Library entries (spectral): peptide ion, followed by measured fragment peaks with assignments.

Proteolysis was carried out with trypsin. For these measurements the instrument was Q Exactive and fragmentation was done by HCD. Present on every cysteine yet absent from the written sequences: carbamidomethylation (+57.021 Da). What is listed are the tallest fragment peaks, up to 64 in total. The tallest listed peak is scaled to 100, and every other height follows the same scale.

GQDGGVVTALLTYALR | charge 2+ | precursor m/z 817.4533
120.081,22
129.066,7
129.102,13
136.076,16 <imm(Y)>
143.118,5
147.113,6
158.092,5 <a2>
169.061,14 <b2-17>
171.113,5
173.056,4 <internal-DG>
173.092,15 <internal-TA>
175.119,22 <y1>
183.113,4 <internal-VT-18>
186.087,23 <b2>
187.108,7
187.144,5 <internal-LT-28>
201.123,6 <internal-VT>
214.118,7 <internal-GGV>
215.139,6 <internal-LT>
230.077,20 <internal-DGG>
240.134,7
244.093,5 <internal-QD>
284.088,12 <b3-17>
288.203,4 <y2>
301.114,11 <b3>
301.150,13
311.135,4
323.099,5
329.145,22 <internal-DGGV>
341.109,10 <b4-17>
355.161,4
359.240,9 <y3>
380.120,4
394.172,5
403.194,5
412.183,10
415.157,5 <b5>
422.168,6
428.214,4
440.177,6
451.194,7
469.204,15
479.189,6
486.232,9 <a6>
496.215,9 <b6-18>
497.197,5 <b6-17>
514.225,6 <b6>
522.303,9 <y4>
568.274,6
585.300,4
623.351,19 <y5>
700.400,5
727.372,4
736.435,22 <y6>
849.519,22 <y7>
920.557,32 <y8>
1021.604,88 <y9>
1120.673,100 <y10>
1219.741,16 <y11>
1276.763,11 <y12>
1277.762,11 <y12+i>
1333.786,16 <y13>
1448.812,22 <y14>
1449.817,22 <y14+i>
Est. probability: 99%